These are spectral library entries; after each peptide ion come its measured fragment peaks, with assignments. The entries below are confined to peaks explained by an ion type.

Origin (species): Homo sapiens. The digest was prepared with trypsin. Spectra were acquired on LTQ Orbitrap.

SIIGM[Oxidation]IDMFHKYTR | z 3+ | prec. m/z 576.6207
136.074; 3 Y immonium
439.232; 15 y3
491.747; 11 y7^2
549.253; 13 y8^2
567.313; 24 y4
605.800; 20 y9^2
704.377; 50 y5
707.835; 7 y11^2
708.333; 11 y11^2 M+1
755.375; 13 y12-H2O^2
851.445; 50 y6
982.483; 50 y7
1080.488; 6 y8-NH3
1097.511; 100 y8
1210.595; 46 y9
Certainty: very high

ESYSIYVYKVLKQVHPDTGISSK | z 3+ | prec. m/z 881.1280
321.173; 5 y3
467.175; 5 b4
562.249; 6 b5-H2O
592.323; 16 y6
707.348; 7 y7
786.388; 8 y8-H2O
804.401; 100 y8
818.963; 7 y15^2
900.501; 21 y16^2
923.449; 11 y9-H2O
941.462; 30 y9
950.031; 17 y17^2
1031.558; 38 y18^2
1040.527; 23 y10
1131.617; 17 y20^2
1150.568; 6 y11-H2O
1151.561; 18 y11-NH3
1168.590; 15 y11
1296.682; 33 y12
1409.763; 38 y13
1508.832; 28 y14
1837.955; 6 b15
Certainty: very high